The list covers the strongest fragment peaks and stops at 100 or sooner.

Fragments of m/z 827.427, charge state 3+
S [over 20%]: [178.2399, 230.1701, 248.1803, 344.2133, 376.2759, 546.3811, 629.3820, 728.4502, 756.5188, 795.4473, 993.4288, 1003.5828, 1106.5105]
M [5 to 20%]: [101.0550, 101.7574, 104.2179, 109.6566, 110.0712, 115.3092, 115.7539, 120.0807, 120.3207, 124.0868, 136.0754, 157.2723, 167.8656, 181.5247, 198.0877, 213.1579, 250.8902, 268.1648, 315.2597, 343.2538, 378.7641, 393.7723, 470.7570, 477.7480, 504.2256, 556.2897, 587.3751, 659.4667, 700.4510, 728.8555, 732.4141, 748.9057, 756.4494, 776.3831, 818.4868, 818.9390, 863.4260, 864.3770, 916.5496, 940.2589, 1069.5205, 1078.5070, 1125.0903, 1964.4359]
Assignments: immonium Y = 136.08, intact tag = 230.17, internal PLG = 268.16, b1 = 344.21, y1 = 376.28, y5²⁺ = 378.76, y3 = 546.38, b3 = 556.29, y4 = 659.47, y5 = 756.52, b5 = 776.38, y6 = 916.55, b7 = 993.43, y7 = 1003.58, b8 = 1106.51
Potential peptides:
- [TMT6plex]-NPDGYC[Carbamidomethyl]GLGGTGVSC[Carbamidomethyl]PLGIK[TMT6plex] (prob. 0.99)
Mods: a TMT 6/10/11-plex tag on the N-terminus, carbamidomethylation on C6, carbamidomethylation on C15 and a TMT 6/10/11-plex tag on K20 | Elemental formula: C101[13C]8H176N26[15N]2O33S2 | Monoisotopic mass: 2479.2605 Da | Bond coverage: 11 of 19 | Organism: Felis catus

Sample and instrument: The analysed material came from Felis catus. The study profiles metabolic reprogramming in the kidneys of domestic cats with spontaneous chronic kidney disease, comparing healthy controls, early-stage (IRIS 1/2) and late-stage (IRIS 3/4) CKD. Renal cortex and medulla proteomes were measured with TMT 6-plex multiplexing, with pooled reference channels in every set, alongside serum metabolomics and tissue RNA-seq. Experimental condition: material: kidney medulla. Digestion protease: trypsin. Tandem mass spectra were obtained on Orbitrap Fusion Lumos.